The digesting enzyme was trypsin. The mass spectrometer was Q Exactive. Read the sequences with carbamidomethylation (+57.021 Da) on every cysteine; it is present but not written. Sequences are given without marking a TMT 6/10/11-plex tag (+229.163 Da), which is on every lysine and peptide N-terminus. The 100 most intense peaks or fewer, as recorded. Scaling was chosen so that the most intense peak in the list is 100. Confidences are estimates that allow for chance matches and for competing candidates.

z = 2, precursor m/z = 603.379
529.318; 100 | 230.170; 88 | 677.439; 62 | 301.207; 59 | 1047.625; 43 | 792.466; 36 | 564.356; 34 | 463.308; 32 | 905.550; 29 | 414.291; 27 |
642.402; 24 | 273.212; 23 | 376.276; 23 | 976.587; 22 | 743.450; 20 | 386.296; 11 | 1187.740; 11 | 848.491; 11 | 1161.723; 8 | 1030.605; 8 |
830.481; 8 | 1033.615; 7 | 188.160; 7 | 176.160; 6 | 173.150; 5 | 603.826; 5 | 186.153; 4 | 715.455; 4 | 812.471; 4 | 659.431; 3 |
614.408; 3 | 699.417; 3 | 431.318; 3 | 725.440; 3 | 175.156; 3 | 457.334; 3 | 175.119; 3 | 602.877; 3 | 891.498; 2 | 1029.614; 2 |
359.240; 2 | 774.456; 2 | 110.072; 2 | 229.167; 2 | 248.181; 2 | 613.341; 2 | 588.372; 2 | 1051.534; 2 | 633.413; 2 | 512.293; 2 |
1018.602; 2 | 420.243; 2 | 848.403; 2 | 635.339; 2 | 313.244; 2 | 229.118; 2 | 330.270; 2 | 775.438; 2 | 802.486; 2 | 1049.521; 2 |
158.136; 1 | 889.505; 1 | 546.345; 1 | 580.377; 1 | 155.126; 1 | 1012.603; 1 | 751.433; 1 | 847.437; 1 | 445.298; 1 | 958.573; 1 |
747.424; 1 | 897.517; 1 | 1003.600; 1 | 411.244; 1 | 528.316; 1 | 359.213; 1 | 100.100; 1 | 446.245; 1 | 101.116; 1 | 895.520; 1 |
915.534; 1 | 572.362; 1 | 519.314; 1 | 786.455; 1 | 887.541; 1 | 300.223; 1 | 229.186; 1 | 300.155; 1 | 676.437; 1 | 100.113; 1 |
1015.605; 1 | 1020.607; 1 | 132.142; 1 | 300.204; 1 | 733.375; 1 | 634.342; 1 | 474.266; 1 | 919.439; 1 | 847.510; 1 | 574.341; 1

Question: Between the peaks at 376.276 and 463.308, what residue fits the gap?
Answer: The two peaks differ by 87.032; this matches serine (S), residue mass 87.032.

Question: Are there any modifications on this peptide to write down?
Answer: No, there is none to report.

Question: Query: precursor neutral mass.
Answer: Computed: 1204.743 Da. Method: (m/z − 1.00728) × 2.

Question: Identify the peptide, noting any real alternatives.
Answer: AIDLTSK, probability 99%

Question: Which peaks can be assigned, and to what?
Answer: 229.12: int(ID), 230.17: cleaved tag, 273.21: a1, 301.21: b1, 376.28: y1, 386.30: a2, 414.29: b2, 445.30: y2-H2O, 463.31: y2, 529.32: b3, 546.35: y3-H2O, 564.36: y3, 614.41: a4, 642.40: b4, 659.43: y4-H2O, 677.44: y4, 715.46: a5, 725.44: b5-H2O, 743.45: b5, 774.46: y5-H2O, 775.44: y5-NH3, 792.47: y5, 802.49: a6, 812.47: b6-H2O, 830.48: b6, 887.54: y6-H2O, 905.55: y6

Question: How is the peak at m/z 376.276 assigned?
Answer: You are looking at y1 at m/z 376.276, which corresponds to the last residue (K), charge 1+.

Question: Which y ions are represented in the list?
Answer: y1, y2, y3, y4, y5 and y6.

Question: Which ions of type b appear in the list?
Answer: b1, b2, b3, b4, b5 and b6.

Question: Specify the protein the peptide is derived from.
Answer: Coenzyme A biosynthesis bifunctional protein CoaBC (coaBC, A0AA40JKS6), residues 17 to 23 (other genes whose proteins hold it: 2).